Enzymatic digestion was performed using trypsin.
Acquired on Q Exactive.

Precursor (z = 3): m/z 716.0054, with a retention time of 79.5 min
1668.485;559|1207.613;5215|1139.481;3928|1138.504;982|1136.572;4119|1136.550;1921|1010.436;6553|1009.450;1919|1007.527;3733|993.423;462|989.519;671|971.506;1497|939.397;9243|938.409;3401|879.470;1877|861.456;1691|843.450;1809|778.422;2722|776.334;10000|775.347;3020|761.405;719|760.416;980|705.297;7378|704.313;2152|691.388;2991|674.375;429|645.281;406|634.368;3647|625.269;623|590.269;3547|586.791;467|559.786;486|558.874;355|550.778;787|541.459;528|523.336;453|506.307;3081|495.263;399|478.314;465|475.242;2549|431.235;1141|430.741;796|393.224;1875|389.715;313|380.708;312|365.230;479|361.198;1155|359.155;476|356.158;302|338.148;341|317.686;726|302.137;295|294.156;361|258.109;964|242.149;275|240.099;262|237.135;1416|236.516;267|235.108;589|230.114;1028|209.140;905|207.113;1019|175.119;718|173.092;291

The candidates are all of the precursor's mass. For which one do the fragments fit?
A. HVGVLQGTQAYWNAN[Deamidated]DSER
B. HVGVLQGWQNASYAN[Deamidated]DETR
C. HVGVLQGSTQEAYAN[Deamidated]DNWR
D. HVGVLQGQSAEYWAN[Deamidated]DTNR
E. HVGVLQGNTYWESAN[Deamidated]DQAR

C, i.e. HVGVLQGSTQEAYAN[Deamidated]DNWR. The number of matched b and y ions is 8 for A, 8 for B, 22 for C, 8 for D and 8 for E.

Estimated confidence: confident, 98%
Annotated peaks: 175.119 y1 | 207.113 internal AY-CO | 209.140 a2 | 230.114 internal TQ | 235.108 internal AY | 237.135 b2 | 240.099 internal QE-H2O | 242.149 internal LQ | 258.109 internal QE | 294.156 b3 | 317.686 b6++ | 359.155 internal TQE | 361.198 y2 | 365.230 a4 | 380.708 b8-H2O++ | 389.715 b8++ | 393.224 b4 | 431.235 b9-H2O++ | 475.242 y3 | 478.314 a5 | 495.263 b10-H2O++ | 506.307 b5 | 559.786 b11-H2O++ | 590.269 y4 | 625.269 y10-H2O++ | 634.368 b6 | 691.388 b7 | 705.297 y5 | 760.416 b8-H2O | 776.334 y6 | 778.422 b8 | 861.456 b9-H2O | 879.470 b9 | 939.397 y7 | 989.519 b10-H2O | 1007.527 b10 | 1010.436 y8 | 1136.572 b11 | 1139.481 y9 | 1207.613 b12